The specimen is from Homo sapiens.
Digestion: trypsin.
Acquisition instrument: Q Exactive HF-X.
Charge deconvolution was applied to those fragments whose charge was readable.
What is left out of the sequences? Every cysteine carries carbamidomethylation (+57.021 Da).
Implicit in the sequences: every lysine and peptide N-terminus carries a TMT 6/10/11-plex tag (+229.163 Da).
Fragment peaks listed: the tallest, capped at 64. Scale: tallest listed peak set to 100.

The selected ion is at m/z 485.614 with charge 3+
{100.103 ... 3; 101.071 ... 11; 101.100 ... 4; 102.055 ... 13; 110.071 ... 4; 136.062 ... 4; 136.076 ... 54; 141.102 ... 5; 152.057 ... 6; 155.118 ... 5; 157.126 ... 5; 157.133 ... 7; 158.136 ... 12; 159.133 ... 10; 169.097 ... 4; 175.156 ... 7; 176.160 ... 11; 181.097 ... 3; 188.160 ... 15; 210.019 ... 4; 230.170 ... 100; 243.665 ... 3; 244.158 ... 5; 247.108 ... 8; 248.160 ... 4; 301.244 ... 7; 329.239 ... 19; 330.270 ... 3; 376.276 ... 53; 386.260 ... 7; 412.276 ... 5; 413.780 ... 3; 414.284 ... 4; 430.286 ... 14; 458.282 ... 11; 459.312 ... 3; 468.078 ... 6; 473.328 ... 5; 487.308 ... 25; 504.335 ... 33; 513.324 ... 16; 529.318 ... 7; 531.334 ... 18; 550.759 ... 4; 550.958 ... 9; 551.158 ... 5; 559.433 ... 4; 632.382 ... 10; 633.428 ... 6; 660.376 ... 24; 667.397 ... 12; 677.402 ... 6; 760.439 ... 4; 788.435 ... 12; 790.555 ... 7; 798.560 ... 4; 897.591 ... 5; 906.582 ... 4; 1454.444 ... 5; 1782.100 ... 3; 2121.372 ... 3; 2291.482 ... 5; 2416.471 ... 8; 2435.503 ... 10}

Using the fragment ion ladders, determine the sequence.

From precursor m/z 485.614 and charge 3+, the neutral mass comes to 1453.820 Da.

From the C-terminus, the y series, with water plus one proton (19.018) as its origin:
y1 376.276: +357.258 = K(+229.16)
y2 504.335: +128.059 = Q
y3 667.397: +163.062 = Y
Delta mass, final y ion to intact peptide (MH+): 787.43 = a stretch of undetermined residues

b ladder (N-terminus first), start = proton (1.007):
b1 329.239: +328.232 = V with the terminal +229.16
b2 430.286: +101.047 = T
b3 531.334: +101.048 = T
b4 660.376: +129.042 = E
b5 788.435: +128.059 = Q
Step from the last b ion to MH+ less water: 648.38 = a stretch of undetermined residues

matched_peptide = VTTEQYQK; calculated_mass = 1453.818 Da.

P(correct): 99%
Peak annotations: 101.07 immonium Q, 102.06 immonium E, 136.08 immonium Y, 230.17 tag ion, 244.16 y2-NH3 2+, 301.24 a1, 329.24 b1, 376.28 y1, 412.28 b2-H2O, 430.29 b2, 487.31 y2-NH3, 504.34 y2, 513.32 b3-H2O, 531.33 b3, 632.38 a4, 660.38 b4, 667.40 y3, 760.44 a5, 788.44 b5